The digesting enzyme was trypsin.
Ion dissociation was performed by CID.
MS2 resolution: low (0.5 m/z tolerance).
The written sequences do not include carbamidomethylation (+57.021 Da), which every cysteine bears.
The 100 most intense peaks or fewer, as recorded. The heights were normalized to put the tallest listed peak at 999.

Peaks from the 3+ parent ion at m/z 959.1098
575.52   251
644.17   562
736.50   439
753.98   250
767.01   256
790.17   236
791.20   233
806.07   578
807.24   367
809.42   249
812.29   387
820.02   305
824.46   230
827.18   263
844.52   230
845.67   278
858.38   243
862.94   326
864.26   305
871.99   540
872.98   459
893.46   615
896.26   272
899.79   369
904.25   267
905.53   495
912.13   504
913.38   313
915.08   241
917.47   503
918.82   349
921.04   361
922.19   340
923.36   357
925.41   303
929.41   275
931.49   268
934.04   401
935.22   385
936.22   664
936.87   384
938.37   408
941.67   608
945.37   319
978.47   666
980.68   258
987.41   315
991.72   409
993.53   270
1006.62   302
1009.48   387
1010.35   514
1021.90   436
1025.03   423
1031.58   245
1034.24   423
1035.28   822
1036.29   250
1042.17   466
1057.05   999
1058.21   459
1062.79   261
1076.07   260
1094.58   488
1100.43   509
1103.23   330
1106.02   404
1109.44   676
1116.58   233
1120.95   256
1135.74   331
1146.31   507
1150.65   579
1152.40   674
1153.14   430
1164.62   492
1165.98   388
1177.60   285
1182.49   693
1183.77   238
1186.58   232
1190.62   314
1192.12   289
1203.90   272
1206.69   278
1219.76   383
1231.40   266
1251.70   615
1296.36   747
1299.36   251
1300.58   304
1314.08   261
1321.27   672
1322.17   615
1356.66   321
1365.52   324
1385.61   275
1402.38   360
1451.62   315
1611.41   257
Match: IMKPQDFEYIWQNFVEQ[Deamidated]EEGESK (prob. 0.80)
Identified fragments: y7-17 or b12^2+ = 790.17, y7 = 807.24, b14^2+ = 921.04, y8 = 936.22, y9 = 1035.28, y9 M+1 = 1036.29, b9 = 1152.40, y10 = 1182.49, y19^2+ = 1203.90, y11 = 1296.36, b22^2+ = 1365.52, b11 = 1451.62